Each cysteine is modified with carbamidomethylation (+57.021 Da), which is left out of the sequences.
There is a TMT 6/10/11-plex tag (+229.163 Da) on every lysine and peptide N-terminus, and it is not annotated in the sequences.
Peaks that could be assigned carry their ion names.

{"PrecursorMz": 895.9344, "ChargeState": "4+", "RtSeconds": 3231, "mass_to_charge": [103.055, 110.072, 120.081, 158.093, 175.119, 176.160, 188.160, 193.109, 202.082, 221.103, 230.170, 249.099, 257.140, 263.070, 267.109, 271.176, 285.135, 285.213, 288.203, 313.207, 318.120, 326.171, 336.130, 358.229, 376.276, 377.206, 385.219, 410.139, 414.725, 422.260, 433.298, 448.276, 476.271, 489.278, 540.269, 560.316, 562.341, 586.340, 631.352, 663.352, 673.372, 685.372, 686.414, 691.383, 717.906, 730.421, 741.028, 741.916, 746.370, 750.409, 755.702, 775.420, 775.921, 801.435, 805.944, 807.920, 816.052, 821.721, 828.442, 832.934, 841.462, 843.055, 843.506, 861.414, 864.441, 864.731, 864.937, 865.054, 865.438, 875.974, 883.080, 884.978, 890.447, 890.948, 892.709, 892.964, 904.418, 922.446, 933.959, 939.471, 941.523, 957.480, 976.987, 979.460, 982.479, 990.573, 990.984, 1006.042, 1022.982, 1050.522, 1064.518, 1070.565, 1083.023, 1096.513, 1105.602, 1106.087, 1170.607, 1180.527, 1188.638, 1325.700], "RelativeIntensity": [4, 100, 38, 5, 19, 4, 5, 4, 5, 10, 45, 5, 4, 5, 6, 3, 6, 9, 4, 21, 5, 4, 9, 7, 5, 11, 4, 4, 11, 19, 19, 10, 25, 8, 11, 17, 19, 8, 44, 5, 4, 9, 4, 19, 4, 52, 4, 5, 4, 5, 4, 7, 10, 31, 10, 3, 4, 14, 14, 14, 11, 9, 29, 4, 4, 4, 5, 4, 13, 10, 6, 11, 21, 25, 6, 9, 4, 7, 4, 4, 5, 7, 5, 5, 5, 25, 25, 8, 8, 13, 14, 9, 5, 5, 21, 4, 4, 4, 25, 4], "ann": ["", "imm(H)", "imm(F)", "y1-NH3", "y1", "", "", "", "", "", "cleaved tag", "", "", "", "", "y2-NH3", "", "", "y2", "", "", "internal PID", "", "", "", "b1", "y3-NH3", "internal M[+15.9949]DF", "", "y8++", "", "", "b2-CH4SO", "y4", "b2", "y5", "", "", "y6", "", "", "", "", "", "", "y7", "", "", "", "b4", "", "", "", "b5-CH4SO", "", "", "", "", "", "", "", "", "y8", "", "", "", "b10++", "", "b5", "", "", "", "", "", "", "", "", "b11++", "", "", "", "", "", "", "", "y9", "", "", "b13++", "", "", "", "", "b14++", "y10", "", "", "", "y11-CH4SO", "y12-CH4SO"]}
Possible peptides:
- M[+15.9949]YPIDFEKDDDSNFHM[+15.9949]DFIVAASNLR 0.99
PTMs: oxidation on M1 and oxidation on M16 | Formula: C153[13C]8H240N36[15N]2O50S2 | Calculated monoisotopic mass: 3579.7056 Da | Explained intensity: 51% | Cleavages seen: 17 of 25 | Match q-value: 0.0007 | Observed mass: 3579.708 Da | Stretches of unproven order: P3-I4, F6-D10, S12-N13, H15-M16, S23-N24

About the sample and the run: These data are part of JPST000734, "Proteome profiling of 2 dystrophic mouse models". In terms of species, the sample is from Mus musculus. The sample: strain: C57BL/6 background; material: tibialis anterior muscle; health: mixed: healthy and Duchenne muscular dystrophy models; time: 16 weeks of age; multiplexed genotypes: wild type, mdx, mdx52 (3 mice each); fraction: IEF fraction 28. The digestion used trypsin. Instrument: Q Exactive; fragmentation: HCD.